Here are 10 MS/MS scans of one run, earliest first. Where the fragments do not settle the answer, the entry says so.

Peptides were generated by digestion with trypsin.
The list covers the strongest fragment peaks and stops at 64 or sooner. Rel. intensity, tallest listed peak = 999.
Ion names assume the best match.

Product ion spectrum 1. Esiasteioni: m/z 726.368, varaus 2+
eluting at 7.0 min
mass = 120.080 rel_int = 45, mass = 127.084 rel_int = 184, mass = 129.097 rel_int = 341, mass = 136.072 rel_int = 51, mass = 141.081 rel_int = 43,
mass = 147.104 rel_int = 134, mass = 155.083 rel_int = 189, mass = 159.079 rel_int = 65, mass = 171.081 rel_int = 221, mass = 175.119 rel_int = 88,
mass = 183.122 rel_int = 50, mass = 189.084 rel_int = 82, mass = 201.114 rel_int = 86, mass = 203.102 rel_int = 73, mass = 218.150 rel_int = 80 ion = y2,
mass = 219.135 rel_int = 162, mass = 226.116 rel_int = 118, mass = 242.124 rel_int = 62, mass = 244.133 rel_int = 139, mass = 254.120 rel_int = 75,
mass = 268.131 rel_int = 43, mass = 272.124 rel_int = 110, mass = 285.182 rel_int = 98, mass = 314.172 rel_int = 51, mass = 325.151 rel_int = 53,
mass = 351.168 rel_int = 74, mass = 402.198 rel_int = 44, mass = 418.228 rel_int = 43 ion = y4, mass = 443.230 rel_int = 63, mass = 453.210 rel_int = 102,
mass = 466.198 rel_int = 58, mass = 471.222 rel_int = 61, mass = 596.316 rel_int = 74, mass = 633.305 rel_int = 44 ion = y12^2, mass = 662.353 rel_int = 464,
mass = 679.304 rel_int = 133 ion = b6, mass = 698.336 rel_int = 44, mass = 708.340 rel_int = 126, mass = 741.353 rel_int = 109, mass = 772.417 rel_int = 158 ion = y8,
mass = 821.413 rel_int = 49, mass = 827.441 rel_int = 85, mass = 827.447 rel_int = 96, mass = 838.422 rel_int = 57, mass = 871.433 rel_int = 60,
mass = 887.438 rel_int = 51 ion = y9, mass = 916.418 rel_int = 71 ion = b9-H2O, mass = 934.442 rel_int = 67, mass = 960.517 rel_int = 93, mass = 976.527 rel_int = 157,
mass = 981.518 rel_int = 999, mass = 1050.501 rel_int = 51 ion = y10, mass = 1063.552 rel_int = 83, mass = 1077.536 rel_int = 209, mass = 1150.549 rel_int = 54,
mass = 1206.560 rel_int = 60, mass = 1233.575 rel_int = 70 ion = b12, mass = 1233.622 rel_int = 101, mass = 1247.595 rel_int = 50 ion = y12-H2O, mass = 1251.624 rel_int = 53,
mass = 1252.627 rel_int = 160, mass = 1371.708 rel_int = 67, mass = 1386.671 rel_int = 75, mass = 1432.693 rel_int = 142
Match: KGTNYDPASVAEAK picked at isotope +1 - 0.85

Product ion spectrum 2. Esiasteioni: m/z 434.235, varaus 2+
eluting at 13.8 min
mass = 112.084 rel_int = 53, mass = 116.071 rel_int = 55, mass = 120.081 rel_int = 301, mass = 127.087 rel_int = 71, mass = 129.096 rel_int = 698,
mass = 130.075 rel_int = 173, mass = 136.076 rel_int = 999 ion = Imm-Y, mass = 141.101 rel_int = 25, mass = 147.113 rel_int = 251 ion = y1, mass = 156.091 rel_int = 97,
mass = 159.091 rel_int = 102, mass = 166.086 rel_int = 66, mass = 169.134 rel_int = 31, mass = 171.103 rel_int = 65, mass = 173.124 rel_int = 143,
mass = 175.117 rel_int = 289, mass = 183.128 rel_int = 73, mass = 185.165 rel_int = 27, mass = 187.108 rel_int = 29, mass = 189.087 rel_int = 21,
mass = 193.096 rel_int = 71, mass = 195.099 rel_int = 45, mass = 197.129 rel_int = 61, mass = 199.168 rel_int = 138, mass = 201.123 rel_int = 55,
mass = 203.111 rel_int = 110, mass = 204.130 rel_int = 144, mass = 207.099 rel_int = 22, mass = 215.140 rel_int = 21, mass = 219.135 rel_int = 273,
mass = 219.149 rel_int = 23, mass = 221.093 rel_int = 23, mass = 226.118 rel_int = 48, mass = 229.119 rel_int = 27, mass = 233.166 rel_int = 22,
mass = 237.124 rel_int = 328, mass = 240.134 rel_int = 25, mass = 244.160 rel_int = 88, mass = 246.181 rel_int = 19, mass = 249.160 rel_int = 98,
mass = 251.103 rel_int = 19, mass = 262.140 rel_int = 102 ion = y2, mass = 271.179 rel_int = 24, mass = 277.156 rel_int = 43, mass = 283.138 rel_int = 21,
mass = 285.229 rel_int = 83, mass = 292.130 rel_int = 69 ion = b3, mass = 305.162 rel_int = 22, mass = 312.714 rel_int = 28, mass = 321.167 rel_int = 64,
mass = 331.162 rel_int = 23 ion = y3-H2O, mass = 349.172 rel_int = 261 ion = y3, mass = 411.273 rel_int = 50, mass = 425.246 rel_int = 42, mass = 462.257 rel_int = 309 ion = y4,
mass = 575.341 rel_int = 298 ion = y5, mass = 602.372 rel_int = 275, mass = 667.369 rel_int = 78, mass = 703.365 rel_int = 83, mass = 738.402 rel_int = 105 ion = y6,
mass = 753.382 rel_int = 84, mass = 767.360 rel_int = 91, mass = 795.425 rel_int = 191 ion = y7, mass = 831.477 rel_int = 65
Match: AGYLLSDK picked at isotope +1 - 0.99

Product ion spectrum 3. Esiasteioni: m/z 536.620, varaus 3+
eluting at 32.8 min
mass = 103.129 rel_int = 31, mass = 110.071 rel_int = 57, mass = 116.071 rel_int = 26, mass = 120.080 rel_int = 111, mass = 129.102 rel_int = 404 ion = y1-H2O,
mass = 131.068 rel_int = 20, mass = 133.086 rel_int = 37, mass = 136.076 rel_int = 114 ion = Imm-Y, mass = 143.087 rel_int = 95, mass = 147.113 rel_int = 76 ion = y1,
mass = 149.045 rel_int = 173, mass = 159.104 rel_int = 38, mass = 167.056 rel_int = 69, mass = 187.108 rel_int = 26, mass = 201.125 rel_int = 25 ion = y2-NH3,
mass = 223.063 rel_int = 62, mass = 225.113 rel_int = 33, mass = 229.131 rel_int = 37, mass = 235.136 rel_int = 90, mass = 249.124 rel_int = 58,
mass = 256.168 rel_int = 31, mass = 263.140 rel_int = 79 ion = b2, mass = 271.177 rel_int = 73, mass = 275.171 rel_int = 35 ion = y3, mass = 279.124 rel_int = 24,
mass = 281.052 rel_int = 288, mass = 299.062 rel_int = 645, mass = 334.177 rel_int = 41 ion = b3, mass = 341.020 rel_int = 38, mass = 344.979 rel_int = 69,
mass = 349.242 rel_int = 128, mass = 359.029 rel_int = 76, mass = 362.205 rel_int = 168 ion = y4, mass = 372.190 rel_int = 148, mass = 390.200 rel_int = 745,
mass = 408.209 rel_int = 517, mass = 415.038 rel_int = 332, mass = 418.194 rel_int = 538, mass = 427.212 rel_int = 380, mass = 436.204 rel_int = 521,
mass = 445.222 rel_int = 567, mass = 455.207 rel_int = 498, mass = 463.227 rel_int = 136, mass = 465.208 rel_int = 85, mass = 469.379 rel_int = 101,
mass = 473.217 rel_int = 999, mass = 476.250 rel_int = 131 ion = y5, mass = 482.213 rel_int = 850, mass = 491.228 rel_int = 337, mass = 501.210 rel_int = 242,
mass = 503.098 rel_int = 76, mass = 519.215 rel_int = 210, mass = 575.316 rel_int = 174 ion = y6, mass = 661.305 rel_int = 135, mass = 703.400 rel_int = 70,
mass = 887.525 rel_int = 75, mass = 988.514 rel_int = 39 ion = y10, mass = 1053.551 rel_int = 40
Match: VYAVSVGNELVNSGAK picked at isotope +1 - 0.90

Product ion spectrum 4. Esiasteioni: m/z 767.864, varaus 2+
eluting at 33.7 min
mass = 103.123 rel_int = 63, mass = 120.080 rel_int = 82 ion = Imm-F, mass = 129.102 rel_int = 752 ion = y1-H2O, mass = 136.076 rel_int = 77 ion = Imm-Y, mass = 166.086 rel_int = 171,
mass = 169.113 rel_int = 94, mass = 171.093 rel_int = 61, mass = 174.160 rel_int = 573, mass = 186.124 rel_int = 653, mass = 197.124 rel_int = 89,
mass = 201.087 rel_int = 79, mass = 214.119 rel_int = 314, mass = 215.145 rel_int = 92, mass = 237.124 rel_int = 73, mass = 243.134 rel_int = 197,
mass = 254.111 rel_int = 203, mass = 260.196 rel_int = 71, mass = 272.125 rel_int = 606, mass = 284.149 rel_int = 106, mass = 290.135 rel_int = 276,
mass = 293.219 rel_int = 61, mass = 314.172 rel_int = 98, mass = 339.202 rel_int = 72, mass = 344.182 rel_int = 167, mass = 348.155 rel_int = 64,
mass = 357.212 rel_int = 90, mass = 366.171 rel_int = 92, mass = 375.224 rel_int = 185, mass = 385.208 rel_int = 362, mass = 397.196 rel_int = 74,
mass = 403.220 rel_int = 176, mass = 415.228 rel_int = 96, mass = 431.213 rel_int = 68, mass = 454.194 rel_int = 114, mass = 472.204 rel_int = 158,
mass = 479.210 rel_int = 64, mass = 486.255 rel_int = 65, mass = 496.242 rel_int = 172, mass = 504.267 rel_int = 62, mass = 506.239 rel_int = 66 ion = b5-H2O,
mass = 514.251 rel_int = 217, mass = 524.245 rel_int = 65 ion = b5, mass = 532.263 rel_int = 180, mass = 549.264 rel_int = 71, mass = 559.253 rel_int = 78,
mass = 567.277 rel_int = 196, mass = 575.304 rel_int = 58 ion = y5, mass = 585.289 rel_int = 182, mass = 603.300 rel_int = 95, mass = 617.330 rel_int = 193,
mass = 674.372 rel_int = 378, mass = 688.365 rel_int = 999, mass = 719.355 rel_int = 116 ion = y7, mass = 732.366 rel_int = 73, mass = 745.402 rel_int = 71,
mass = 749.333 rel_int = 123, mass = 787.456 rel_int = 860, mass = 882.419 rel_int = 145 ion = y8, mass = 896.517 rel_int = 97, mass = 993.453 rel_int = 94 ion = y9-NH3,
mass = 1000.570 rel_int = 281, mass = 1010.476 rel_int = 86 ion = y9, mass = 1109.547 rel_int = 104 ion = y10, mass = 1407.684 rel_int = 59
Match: GFGYVQYGSIEDAK picked at isotope +1 - 0.85

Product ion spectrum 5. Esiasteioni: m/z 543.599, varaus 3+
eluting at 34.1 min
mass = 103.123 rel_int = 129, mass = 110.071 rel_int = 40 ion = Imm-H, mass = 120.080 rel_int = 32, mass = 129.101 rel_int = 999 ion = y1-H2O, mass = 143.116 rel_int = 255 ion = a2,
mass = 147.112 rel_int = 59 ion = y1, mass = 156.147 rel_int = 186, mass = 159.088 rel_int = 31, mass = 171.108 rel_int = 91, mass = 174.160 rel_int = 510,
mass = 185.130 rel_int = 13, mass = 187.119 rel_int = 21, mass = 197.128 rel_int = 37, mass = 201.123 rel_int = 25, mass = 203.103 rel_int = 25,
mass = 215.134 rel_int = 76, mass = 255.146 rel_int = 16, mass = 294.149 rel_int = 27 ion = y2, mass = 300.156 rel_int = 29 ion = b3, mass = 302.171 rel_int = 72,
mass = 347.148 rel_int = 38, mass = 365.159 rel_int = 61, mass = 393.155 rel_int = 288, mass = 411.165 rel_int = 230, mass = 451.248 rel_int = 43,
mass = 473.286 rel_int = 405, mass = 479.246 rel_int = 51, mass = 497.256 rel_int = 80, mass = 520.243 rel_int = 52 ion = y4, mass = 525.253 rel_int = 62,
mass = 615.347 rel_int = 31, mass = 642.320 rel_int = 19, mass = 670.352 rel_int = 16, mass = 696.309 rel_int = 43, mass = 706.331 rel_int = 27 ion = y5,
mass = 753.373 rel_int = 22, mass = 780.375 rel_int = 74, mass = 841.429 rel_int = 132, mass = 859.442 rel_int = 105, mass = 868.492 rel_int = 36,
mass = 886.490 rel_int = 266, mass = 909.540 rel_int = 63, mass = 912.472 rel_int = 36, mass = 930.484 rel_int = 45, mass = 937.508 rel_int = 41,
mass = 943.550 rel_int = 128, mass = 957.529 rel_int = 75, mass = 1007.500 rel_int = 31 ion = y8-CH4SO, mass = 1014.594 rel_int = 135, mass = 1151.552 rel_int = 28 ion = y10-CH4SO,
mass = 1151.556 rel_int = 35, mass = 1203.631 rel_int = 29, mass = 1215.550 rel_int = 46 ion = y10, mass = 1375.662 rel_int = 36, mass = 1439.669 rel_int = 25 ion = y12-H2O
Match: AVEIGSLDHWPEM(ox)K picked at isotope +1 - 0.90

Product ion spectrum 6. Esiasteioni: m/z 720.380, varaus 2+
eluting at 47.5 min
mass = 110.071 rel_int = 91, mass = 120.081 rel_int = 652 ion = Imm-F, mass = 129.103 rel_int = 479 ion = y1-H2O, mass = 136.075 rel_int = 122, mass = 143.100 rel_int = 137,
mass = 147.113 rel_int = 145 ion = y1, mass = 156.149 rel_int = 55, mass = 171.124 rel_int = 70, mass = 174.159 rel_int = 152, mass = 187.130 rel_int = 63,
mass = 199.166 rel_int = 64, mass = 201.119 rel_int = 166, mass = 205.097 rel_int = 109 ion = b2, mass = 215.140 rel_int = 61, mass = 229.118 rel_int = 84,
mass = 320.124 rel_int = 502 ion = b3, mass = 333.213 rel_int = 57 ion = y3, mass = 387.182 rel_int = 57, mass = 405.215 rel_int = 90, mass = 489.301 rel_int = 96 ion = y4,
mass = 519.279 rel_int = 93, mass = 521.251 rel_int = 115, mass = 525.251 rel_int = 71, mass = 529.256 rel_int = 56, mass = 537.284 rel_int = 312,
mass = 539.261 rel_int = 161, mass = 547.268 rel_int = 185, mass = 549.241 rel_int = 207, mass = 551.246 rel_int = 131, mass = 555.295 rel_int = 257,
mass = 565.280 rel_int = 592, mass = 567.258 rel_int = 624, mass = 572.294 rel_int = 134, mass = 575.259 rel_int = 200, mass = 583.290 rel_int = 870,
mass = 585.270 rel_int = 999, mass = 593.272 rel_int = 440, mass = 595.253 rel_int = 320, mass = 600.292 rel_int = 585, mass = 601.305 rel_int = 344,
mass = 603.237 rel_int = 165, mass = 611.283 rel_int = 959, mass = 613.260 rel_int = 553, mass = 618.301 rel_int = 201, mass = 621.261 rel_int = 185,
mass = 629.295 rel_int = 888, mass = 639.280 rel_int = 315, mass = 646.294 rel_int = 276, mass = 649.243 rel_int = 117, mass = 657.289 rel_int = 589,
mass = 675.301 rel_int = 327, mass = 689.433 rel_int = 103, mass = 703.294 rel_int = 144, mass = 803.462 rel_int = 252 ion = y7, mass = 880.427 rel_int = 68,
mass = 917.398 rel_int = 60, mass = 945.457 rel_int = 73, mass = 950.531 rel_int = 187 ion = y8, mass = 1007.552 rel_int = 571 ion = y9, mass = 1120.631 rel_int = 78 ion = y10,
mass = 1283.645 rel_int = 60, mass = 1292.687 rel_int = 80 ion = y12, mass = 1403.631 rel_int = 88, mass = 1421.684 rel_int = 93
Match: FGDLGFNSLK(fo)SVK - 0.90

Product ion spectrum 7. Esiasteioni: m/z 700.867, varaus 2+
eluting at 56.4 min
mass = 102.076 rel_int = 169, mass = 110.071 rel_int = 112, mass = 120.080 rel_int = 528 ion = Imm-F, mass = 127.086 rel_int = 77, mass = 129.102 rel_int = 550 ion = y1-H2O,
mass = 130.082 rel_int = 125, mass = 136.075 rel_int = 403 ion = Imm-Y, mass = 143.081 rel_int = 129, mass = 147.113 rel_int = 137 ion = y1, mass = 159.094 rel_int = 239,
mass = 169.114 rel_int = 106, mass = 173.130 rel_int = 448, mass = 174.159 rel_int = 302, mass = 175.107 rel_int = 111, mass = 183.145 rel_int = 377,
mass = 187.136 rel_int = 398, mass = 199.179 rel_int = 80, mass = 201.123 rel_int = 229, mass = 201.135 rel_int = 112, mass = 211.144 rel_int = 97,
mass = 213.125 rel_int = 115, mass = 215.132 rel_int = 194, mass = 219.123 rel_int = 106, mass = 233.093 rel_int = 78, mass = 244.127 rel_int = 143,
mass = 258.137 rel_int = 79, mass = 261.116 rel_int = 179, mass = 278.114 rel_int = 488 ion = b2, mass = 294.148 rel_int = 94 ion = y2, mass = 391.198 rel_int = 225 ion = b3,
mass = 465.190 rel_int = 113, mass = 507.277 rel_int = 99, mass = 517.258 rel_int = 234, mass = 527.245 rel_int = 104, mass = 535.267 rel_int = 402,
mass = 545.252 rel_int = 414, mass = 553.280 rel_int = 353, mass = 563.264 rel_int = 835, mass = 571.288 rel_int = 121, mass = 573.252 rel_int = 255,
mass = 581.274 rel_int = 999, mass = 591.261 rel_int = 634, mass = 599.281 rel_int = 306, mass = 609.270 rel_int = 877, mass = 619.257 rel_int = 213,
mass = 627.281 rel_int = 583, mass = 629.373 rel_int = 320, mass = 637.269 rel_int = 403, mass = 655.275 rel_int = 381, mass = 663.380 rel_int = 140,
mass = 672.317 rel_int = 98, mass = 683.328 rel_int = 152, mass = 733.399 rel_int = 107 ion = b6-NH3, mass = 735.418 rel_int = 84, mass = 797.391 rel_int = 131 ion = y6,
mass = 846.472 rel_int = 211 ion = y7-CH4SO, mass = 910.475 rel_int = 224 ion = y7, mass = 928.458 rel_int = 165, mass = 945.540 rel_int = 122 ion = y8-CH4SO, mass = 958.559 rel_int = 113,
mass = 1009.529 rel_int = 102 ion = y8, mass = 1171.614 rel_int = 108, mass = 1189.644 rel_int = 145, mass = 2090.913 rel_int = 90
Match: YNLVLFQIDM(ox)K picked at isotope +1 - 0.80

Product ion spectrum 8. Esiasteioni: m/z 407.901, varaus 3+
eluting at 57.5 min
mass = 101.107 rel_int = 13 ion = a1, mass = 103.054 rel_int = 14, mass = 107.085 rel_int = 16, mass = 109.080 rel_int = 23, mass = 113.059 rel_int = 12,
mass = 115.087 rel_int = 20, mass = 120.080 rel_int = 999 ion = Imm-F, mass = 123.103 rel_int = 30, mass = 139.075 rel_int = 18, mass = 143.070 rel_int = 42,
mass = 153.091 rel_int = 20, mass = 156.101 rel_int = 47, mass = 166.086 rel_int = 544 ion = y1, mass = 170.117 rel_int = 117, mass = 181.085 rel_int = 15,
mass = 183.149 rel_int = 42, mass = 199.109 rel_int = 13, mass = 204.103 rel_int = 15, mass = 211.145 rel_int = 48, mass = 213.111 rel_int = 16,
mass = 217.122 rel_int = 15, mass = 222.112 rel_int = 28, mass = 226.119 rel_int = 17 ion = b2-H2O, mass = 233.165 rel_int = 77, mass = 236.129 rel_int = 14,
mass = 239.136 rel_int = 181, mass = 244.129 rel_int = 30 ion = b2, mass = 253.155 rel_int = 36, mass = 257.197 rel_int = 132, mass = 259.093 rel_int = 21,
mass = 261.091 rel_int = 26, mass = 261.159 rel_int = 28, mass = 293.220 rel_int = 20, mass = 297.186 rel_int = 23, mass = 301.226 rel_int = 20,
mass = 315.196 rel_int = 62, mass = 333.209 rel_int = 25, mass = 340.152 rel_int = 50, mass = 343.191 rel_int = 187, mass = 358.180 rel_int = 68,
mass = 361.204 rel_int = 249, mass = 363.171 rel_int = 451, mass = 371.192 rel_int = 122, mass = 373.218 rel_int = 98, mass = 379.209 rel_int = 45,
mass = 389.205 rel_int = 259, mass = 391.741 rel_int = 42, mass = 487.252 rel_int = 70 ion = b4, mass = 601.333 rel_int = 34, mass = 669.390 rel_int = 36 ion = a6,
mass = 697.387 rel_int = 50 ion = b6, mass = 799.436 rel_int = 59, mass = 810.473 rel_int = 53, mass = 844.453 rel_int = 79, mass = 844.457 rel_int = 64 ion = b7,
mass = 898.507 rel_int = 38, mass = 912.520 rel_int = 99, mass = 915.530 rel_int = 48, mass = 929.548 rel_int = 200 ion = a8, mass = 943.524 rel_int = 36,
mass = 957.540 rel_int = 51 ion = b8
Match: KDDKPLFLVF - 0.99

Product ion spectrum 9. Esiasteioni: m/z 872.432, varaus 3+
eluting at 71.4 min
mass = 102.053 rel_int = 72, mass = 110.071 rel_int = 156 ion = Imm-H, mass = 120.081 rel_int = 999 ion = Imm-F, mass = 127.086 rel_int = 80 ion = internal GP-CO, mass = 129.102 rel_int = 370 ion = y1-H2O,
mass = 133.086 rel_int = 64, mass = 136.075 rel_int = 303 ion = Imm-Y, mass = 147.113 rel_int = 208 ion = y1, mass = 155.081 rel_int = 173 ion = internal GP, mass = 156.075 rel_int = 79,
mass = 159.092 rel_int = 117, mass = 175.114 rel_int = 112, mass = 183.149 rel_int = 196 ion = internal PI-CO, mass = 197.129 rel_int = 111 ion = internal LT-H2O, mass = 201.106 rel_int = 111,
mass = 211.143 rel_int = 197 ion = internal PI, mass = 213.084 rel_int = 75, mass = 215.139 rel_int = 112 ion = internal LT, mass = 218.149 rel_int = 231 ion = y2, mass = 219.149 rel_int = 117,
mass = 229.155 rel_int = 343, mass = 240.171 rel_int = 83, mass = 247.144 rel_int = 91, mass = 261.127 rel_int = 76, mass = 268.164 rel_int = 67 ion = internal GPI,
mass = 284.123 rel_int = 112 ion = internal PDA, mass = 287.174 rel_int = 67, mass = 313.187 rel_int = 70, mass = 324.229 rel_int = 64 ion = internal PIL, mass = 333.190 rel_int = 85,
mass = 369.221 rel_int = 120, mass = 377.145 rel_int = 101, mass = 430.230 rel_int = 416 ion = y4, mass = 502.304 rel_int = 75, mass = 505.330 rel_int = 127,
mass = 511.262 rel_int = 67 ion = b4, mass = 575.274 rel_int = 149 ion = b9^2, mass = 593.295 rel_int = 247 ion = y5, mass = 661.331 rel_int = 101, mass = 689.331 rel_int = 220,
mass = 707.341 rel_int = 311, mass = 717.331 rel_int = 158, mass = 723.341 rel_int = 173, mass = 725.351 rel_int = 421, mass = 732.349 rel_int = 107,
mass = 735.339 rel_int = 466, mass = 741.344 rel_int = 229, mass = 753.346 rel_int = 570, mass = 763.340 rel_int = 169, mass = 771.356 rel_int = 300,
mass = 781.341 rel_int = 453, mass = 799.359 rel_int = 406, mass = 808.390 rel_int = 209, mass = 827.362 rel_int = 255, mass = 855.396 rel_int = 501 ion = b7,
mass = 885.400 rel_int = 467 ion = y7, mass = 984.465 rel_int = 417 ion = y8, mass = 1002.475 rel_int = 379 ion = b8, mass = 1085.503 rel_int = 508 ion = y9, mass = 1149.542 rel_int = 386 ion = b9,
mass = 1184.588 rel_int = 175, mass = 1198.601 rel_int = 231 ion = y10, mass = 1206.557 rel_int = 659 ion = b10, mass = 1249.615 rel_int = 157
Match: HPYLSQEFFGPILTVYEYPDAK picked at isotope +1 - 0.50; HPYLSQEFFGPLLTVYEYPDAK picked at isotope +1 - 0.50

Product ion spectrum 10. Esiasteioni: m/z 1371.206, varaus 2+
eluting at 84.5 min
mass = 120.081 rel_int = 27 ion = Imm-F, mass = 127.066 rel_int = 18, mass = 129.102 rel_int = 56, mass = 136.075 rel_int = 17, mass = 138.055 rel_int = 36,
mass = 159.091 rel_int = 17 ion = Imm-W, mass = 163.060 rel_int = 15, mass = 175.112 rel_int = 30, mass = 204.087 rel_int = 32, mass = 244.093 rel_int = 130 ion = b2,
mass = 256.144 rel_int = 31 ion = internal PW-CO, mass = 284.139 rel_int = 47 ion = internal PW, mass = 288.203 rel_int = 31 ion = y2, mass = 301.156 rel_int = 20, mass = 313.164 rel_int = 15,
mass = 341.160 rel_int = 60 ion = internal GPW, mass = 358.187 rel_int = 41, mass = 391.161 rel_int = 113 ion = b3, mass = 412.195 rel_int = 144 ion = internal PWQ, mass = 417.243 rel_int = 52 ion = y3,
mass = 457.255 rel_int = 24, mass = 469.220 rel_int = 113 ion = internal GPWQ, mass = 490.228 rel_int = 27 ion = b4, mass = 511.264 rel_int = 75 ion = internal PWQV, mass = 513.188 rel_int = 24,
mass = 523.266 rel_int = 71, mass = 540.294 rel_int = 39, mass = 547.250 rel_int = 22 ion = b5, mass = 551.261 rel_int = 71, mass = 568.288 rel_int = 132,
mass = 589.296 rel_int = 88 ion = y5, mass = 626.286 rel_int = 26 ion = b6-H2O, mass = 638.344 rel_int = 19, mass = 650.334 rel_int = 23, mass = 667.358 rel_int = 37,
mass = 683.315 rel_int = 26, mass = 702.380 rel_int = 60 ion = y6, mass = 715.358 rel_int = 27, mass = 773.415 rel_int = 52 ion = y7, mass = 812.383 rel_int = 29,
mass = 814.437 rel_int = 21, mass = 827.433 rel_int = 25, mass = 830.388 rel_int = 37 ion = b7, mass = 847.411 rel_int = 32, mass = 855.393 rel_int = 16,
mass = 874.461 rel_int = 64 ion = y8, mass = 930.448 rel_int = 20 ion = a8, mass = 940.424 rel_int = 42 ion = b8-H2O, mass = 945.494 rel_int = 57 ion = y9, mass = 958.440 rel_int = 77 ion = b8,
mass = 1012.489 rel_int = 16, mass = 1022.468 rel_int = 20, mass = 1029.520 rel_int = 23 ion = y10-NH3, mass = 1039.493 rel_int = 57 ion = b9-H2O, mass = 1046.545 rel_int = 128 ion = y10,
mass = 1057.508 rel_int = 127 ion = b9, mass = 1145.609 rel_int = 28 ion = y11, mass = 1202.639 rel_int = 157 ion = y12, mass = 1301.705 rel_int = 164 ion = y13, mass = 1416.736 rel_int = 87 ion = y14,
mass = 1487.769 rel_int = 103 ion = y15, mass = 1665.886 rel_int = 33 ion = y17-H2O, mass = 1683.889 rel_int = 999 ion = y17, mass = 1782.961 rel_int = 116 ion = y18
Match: DQFVGPWQVPVADVGVTATALGDEIR picked at isotope +1 - 0.99